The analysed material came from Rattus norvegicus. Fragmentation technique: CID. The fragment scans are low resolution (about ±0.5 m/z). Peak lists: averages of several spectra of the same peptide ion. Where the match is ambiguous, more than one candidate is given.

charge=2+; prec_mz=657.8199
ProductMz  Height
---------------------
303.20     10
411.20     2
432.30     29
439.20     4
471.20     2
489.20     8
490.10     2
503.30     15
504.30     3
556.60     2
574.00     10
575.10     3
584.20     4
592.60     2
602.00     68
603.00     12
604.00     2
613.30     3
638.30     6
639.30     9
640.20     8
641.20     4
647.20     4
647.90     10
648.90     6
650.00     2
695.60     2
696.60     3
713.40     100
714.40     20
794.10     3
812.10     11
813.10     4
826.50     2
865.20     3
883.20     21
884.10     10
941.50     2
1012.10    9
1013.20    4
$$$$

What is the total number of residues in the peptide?
A total of 11 residues.

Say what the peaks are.
303.20 y2
432.30 y3
471.20 b4-H2O
489.20 b4
490.10 b4 M+1
503.30 y4
504.30 y4 M+1
584.20 b5-H2O
602.00 b5 or y10^2
713.40 y6
714.40 y6 M+1
826.50 y7
883.20 b8
884.10 b8 M+1
941.50 y8

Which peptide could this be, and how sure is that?
E(pyro)FDDLPLAEQR (prob. 99%)